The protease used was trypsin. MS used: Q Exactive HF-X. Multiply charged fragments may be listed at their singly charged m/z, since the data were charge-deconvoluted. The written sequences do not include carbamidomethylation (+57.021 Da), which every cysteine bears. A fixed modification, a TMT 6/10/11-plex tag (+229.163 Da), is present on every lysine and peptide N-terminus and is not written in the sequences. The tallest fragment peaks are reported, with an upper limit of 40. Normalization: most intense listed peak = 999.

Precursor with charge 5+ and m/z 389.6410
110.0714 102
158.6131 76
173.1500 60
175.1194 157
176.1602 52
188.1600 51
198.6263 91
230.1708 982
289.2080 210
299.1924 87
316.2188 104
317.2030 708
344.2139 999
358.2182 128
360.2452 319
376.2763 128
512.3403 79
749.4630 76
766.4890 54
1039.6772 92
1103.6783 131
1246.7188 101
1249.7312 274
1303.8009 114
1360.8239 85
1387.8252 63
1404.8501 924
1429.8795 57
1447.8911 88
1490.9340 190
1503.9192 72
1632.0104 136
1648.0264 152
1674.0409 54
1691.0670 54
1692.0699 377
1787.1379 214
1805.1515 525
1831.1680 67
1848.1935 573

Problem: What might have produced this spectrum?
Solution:
- NPVTNKKHYR (99%)

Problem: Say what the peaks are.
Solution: 110.0714 (H immonium), 175.1194 (y1), 230.1708 (whole tag), 316.2188 (a1), 344.2139 (b1), 512.3403 (a3), 1303.8009 (y6), 1387.8252 (y7-NH3), 1404.8501 (y7), 1503.9192 (y8)